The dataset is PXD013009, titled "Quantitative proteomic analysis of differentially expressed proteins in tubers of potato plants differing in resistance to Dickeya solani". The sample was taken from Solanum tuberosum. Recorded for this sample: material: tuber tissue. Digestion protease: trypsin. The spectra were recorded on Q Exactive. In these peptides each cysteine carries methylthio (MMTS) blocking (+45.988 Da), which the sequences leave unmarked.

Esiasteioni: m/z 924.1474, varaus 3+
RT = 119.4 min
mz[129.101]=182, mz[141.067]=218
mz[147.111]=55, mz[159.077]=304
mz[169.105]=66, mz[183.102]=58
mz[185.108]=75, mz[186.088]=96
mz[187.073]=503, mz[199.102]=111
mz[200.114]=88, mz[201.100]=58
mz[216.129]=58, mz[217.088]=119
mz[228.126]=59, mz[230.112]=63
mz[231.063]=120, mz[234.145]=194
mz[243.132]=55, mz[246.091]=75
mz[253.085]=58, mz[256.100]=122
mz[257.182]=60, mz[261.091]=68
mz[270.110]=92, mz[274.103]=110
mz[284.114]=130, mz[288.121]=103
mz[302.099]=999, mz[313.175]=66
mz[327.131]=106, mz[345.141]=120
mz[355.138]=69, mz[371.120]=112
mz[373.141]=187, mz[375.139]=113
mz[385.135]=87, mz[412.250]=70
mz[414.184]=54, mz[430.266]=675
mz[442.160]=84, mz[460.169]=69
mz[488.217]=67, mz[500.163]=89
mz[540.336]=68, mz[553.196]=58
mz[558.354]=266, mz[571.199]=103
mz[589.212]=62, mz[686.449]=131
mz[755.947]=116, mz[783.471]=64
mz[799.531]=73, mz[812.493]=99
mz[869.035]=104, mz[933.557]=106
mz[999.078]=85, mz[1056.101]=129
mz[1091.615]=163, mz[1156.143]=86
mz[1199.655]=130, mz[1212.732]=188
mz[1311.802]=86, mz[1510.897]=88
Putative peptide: ADDASEANMELLAQVGENLLKKPVSK, probability 99%
Modified residues: none | Monoisotopic mass: 2769.4219 Da | Mass error: -0.5 ppm | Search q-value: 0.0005 | Measured neutral mass: 2769.420 Da | Residues whose order the peaks leave open: A1-D2, A13-Q14, G16-K22, P23-V24
Matched peaks: y(1)-H2O at 129.101 | y(1) at 147.111 | a(2) at 159.077 | internal AN at 186.088 | b(2) at 187.073 | internal DD at 231.063 | y(2) at 234.145 | internal NM at 246.091 | internal ME at 261.091 | internal ASE-H2O at 270.110 | a(3) at 274.103 | internal ASE at 288.121 | b(3) at 302.099 | y(4) at 430.266 | b(5)-H2O at 442.160 | b(5) at 460.169 | internal NMEL at 488.217 | b(6)-H2O at 571.199 | b(6) at 589.212 | y(14)(2+) at 755.947 | y(15)(2+) at 812.493 | y(16)(2+) at 869.035 | y(17)(2+) at 933.557 | y(18)(2+) at 999.078 | y(19)(2+) at 1056.101 | y(20)(2+) at 1091.615 | y(21)(2+) at 1156.143 | y(22)(2+) at 1199.655 | y(11) at 1212.732 | y(12) at 1311.802 | y(14) at 1510.897